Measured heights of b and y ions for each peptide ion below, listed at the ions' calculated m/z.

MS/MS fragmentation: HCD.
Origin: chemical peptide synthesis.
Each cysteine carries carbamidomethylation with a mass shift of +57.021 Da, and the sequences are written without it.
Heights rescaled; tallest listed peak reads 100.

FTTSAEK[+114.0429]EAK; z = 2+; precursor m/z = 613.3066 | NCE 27
147.113  7 (y1)
218.150  10 (y2)
249.123  40 (b2)
438.725  6 (y7++)
489.249  34 (y8++)
539.772  17 (y9++)
589.330  9 (y4)
718.373  23 (y5)
789.410  26 (y6)
876.442  47 (y7)
977.490  100 (y8)
1078.537  14 (y9)
1079.500  8 (b9)

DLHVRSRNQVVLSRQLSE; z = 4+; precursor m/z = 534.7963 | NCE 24
148.060  37 (y1)
229.118  2 (b2)
235.092  25 (y2)
369.532  5 (b9+++)
402.555  42 (b10+++)
416.730  5 (y7++)
435.578  32 (b11+++)
466.264  2 (y8++)
473.272  9 (b12+++)
502.283  2 (b13+++)
553.794  9 (b9++)
591.003  5 (y15+++)
597.003  14 (b15+++)
603.329  33 (b10++)
632.336  2 (y5)
634.698  82 (b16+++)
636.689  16 (y16+++)
652.863  30 (b11++)
663.708  100 (b17+++)
709.405  4 (b12++)
719.368  19 (y6)
832.452  28 (y7)
931.521  4 (y8)

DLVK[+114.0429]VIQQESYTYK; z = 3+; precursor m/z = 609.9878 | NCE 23
147.113  6 (y1)
229.118  46 (b2)
310.176  6 (y2)
328.187  11 (b3)
411.224  5 (y3)
459.714  3 (y7++)
523.743  9 (y8++)
570.325  4 (b4)
574.287  4 (y4)
580.285  8 (y9++)
584.322  4 (b9++)
629.819  7 (y10++)
661.319  14 (y5)
669.393  9 (b5)
750.888  75 (y11++)
782.477  7 (b6)
790.362  13 (y6)
800.422  100 (y12++)
910.536  3 (b7)
918.420  23 (y7)
1046.479  8 (y8)
1159.563  4 (y9)

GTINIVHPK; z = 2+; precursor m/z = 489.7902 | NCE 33
147.113  7 (y1)
159.076  14 (b2)
244.166  70 (y2)
272.160  2 (b3)
354.214  2 (y6++)
381.224  33 (y3)
386.203  9 (b4)
410.756  7 (y7++)
461.279  2 (y8++)
480.293  35 (y4)
499.287  3 (b5)
593.377  34 (y5)
598.356  1 (b6)
707.420  100 (y6)
735.415  4 (b7)
820.504  22 (y7)
832.468  2 (b8)

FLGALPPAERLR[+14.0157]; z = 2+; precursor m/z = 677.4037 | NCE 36
189.135  67 (y1)
261.160  24 (b2)
302.219  3 (y2)
318.181  63 (b3)
378.230  4 (y6++)
389.218  37 (b4)
426.756  100 (y7++)
458.320  5 (y3)
483.298  4 (y8++)
547.327  15 (y10++)
603.870  14 (y11++)
755.452  17 (y6)
852.505  91 (y7)
965.589  11 (y8)
1052.589  3 (b10)
1093.648  16 (y10)

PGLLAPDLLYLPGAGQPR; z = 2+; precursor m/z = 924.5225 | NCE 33
155.081  22 (b2)
268.166  56 (b3)
272.172  4 (y2)
381.250  26 (b4)
452.287  30 (b5)
457.252  2 (y4)
549.340  1 (b6)
585.310  2 (y6)
664.366  3 (b7)
682.363  44 (y7)
777.451  3 (b8)
795.447  15 (y8)
890.535  3 (b9)
958.510  24 (y9)
1053.598  2 (b10)
1071.595  14 (y10)
1184.679  16 (y11)
1299.706  5 (y12)
1396.758  100 (y13)
1467.795  19 (y14)
1580.880  4 (y15)

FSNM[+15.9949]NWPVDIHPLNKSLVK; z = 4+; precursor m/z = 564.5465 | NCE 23
235.108  3 (b2)
449.790  2 (y8++)
487.293  27 (y13+++)
496.186  2 (b4)
549.319  2 (y14+++)
574.861  3 (y10++)
610.229  13 (b5)
632.375  13 (y11++)
674.359  2 (y17+++)
681.909  15 (y12++)
730.435  100 (y13++)
796.308  6 (b6)
898.572  4 (y8)

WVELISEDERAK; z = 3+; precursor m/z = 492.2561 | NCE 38
147.113  9 (y1)
218.150  3 (y2)
286.155  9 (b2)
309.664  2 (y5++)
374.251  8 (y3)
415.198  6 (b3)
417.701  12 (y7++)
474.243  8 (y8++)
503.294  44 (y4)
528.282  3 (b4)
618.321  25 (y5)
644.841  2 (y11++)
747.363  20 (y6)
834.395  100 (y7)
947.479  30 (y8)
1060.563  7 (y9)

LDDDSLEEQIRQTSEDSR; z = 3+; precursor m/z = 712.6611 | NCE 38
175.119  8 (y1)
229.118  15 (b2)
262.151  100 (y2)
344.145  5 (b3)
377.178  6 (y3)
459.172  2 (b4)
489.734  3 (y8++)
593.253  4 (y5)
610.305  7 (y10++)
674.826  12 (y11++)
694.300  4 (y6)
739.348  16 (y12++)
795.890  11 (y13++)
822.359  5 (y7)
839.406  26 (y14++)
896.919  13 (y15++)
954.432  20 (y16++)
1011.946  17 (y17++)

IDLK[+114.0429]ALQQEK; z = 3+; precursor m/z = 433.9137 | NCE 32
147.113  28 (y1)
229.118  62 (b2)
276.155  22 (y2)
292.674  4 (b4++)
323.182  3 (y5++)
328.192  1 (b5++)
404.214  32 (y3)
479.769  29 (y7++)
512.793  1 (b8++)
532.273  51 (y4)
536.311  12 (y8++)
584.340  4 (b4)
645.357  52 (y5)
655.377  14 (b5)
716.394  100 (y6)
768.461  1 (b6)
958.532  13 (y7)

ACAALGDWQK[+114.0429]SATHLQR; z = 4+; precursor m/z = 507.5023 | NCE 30
175.119  7 (y1)
232.075  45 (b2)
277.164  7 (y4++)
303.112  34 (b3)
303.178  11 (y2)
327.688  6 (y5++)
352.197  3 (y8+++)
374.149  9 (b4)
406.722  19 (y7++)
416.262  19 (y3)
456.909  13 (y10+++)
495.252  4 (y11+++)
514.259  12 (y12+++)
527.791  42 (y8++)
551.953  22 (y13+++)
553.320  17 (y4)
575.632  10 (y14+++)
591.821  20 (y9++)
599.311  4 (y15+++)
654.368  14 (y5)
659.282  4 (b7)
684.860  29 (y10++)
725.405  10 (y6)
742.374  21 (y11++)
770.884  100 (y12++)
812.437  32 (y7)
827.426  35 (y13++)
862.945  8 (y14++)
1054.575  9 (y8)

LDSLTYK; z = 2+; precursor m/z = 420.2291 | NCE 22
147.113  6 (y1)
229.118  47 (b2)
310.176  7 (y2)
316.150  5 (b3)
411.224  39 (y3)
524.308  7 (y4)
611.340  100 (y5)
726.367  97 (y6)